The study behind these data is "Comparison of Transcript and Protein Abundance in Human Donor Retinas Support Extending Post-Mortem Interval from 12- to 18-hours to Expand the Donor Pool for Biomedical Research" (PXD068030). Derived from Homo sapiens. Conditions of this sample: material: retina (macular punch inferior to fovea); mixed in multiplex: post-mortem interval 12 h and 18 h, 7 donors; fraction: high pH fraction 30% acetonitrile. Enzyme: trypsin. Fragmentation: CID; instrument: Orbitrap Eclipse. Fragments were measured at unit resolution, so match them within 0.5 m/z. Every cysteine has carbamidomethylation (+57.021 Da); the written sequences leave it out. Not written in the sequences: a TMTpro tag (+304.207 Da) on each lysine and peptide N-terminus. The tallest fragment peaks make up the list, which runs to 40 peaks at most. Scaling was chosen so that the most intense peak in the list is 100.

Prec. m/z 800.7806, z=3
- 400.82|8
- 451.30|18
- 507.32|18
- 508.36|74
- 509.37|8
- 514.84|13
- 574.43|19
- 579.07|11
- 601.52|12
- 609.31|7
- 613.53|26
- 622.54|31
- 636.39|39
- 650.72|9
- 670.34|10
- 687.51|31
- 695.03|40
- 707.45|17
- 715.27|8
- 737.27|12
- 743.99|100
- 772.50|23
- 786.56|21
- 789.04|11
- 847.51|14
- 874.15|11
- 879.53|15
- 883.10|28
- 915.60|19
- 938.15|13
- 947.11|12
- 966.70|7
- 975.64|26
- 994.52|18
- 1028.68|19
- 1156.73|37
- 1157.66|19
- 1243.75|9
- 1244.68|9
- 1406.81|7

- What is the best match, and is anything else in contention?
  #1 GLVLLDLQSYDGDAQGK | high, 99%

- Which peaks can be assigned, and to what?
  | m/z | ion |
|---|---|
| 451.30 | y1 |
| 508.36 | y2 |
| 636.39 | y3 |
| 707.45 | y4 |
| 879.53 | y6 |
| 994.52 | y7 |
| 1244.68 | y9 |
| 574.43 | b3 |
| 687.51 | b4 |
| 400.82 | b5^2 |
| 915.60 | b6 |
| 1028.68 | b7 |
| 514.84 | b7^2 |
| 1156.73 | b8 |
| 579.07 | b8^2 |
| 1243.75 | b9 |
| 622.54 | b9^2 |
| 1406.81 | b10 |
| 847.51 | b13^2 |
| 883.10 | b14^2 |
| 947.11 | b15^2 |
| 975.64 | b16^2 |
| 613.53 | b9-H2O^2 |
| 695.03 | b10-H2O^2 |
| 874.15 | b14-H2O^2 |
| 938.15 | b15-H2O^2 |
| 966.70 | b16-H2O^2 |
| 509.37 | y2 iso1 |

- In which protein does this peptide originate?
  Spermine synthase (SMS, P52788), residues 67 to 83.

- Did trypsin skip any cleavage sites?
  No site was missed.

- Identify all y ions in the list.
  y1, y2, y3, y4, y6, y7 and y9.